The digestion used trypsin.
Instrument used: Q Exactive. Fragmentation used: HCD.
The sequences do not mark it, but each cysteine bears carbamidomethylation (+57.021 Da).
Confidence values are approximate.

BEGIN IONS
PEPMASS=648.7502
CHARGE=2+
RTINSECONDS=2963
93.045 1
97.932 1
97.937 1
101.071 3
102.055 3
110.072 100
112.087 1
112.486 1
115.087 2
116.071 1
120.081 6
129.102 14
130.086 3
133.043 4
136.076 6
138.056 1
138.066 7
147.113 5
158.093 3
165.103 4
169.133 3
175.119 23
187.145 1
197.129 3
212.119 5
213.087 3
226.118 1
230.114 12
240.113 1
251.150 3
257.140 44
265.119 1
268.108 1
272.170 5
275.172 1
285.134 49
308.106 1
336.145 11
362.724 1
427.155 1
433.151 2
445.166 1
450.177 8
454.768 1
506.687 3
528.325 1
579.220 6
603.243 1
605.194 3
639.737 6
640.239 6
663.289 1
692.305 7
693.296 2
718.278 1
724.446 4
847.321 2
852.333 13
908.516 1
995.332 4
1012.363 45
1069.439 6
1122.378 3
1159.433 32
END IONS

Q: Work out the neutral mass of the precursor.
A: The value is 1295.486 Da, the product of (m/z − 1.00728) and 2.

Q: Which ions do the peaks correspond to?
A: 175.119 [y1]; 450.177 [y3]; 579.220 [y4]; 692.305 [y5]; 852.333 [y6]; 1012.363 [y7]; 506.687 [y7(2+)]; 1159.433 [y8]; 285.134 [b2]; 445.166 [b3]; 605.194 [b4]; 718.278 [b5]; 847.321 [b6]; 1122.378 [b8]; 158.093 [y1-NH3]; 433.151 [y3-NH3]; 995.332 [y7-NH3]; 427.155 [b3-H2O]; 257.140 [a2]; 639.737 [parent-H2O(2+)]; 640.239 [parent-NH3(2+)]; 308.106 [internal FC]; 102.055 [imm. E]; 110.072 [imm. H]; 112.087 [imm. R-NH3]; 120.081 [imm. F]; 133.043 [imm. C(cam)]

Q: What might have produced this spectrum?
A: HFCCLECDR
Estimated confidence: almost certain

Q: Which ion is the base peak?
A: The m/z 110.072 peak is imm. H, meaning the immonium ion of histidine.

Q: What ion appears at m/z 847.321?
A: Peak m/z 847.321 -> b6: the first 6 residues (HFCCLE), charge 1+.

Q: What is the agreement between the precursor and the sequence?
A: The calculated m/z comes out at 648.7496, for an error of +1.0 ppm.

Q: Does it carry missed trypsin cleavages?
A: Count: 0.